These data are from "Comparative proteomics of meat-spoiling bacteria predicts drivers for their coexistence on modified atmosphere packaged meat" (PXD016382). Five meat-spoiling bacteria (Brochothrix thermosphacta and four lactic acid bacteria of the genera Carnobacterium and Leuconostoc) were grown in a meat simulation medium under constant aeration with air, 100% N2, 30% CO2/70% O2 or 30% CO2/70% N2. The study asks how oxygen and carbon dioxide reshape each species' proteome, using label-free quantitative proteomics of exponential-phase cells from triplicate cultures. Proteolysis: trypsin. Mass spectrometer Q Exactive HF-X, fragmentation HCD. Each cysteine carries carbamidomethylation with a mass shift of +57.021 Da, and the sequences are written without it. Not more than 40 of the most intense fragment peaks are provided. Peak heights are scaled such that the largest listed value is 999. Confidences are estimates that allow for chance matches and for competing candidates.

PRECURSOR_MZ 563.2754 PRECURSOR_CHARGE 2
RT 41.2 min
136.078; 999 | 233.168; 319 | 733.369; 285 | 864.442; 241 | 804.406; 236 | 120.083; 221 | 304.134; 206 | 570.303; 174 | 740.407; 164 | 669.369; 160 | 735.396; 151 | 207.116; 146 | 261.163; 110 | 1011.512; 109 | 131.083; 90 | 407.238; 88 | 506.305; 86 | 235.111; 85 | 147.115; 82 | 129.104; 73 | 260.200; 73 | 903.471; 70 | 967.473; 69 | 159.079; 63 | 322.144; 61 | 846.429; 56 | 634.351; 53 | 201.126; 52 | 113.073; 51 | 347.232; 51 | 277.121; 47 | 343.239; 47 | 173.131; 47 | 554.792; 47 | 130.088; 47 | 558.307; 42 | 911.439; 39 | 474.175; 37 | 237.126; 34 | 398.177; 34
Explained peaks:
  147.115 y1 +K
  260.200 y2 +L
  407.238 y3 +M(ox)
  570.303 y4 +Y
  733.369 y5 +Y
  804.406 y6 +A
  967.473 y7 +Y
  159.079 b2 +GT
  322.144 b3 +Y
  129.104 y1-18
  130.088 y1-17
  343.239 y3-64
  506.305 y4-64
  669.369 y5-64
  740.407 y6-64
  903.471 y7-64
  304.134 b3-18
  131.083 a2
  207.116 int. YA-28
  235.111 int. YA
  398.177 int. YAY
  474.175 int. YYM(ox)
  136.078 immonium Y
Likeliest peptide: GTYAYYM(ox)LK
Conf.: almost certain, 99%
Precursor mass error: +13.3 ppm | Intensity explained: 67% | Neutral mass: 1124.536 Da